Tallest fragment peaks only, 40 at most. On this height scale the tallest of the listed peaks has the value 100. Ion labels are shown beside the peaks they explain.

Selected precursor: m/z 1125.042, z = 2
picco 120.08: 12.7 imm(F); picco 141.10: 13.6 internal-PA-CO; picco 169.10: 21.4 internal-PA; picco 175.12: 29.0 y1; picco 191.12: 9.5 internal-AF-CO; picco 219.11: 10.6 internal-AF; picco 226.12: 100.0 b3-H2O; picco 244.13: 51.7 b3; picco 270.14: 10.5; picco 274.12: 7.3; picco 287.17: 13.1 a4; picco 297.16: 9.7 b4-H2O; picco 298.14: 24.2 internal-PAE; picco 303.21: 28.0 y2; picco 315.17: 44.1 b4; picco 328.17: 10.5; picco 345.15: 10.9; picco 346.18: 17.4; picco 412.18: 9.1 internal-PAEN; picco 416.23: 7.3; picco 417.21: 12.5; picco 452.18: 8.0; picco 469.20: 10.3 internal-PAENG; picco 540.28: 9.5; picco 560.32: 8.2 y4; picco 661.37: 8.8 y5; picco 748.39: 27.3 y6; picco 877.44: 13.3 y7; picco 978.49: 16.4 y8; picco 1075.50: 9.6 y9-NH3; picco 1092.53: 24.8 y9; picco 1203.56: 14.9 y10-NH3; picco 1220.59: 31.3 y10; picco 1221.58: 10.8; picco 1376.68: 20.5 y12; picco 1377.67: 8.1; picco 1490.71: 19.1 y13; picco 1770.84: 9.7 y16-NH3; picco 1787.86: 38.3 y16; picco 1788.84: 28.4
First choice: GSVAFPAENGVQNTESTQEKR (confidence 0.99)
Mods: none; Molecular formula: C93H149N29O36; Calculated monoisotopic mass: 2248.0720 Da; Intensity explained: 82%; Neutral mass: 2248.069 Da

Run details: The sample: run type: standard. MS2 fragmentation method: HCD. Sample: chemically synthesised peptides.